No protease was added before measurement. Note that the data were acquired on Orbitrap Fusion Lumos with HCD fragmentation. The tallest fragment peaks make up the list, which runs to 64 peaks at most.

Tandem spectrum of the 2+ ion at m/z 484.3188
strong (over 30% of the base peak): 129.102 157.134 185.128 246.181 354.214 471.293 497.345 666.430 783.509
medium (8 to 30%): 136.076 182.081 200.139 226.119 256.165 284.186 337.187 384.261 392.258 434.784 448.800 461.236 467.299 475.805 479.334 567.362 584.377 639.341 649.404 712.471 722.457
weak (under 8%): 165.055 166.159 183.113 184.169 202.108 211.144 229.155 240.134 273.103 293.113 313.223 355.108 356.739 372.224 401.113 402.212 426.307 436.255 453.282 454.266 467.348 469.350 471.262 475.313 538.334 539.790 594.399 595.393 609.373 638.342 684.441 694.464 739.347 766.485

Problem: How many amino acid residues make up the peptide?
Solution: The peptide is 9 residues long.

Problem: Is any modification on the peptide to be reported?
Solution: No, none.

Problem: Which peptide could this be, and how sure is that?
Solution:
1. ALAKIPQKV (99%)

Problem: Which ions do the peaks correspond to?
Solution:
- 157.13: a2
- 185.13: b2
- 200.14: internal AK
- 211.14: internal IP
- 226.12: internal PQ
- 229.16: y2-NH3
- 246.18: y2
- 256.17: b3
- 313.22: internal LAK
- 354.21: internal PQK
- 356.74: y6++
- 384.26: b4
- 392.26: y7++
- 426.31: internal LAKI
- 448.80: y8++
- 453.28: y4-H2O
- 454.27: y4-NH3
- 467.30: internal KIPQ
- 469.35: a5
- 471.29: y4
- 475.31: precursor-H2O++
- 475.81: precursor-NH3++
- 479.33: b5-H2O
- 497.35: b5
- 584.38: y5
- 594.40: b6
- 694.46: a7
- 712.47: y6
- 722.46: b7
- 766.49: y7-NH3
- 783.51: y7

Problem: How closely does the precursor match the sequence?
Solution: Referenced to the computed m/z of 484.3186, the error is +0.5 ppm.

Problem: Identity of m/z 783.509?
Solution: That peak, m/z 783.509, is y7: the last 7 residues (AKIPQKV), charge 1+.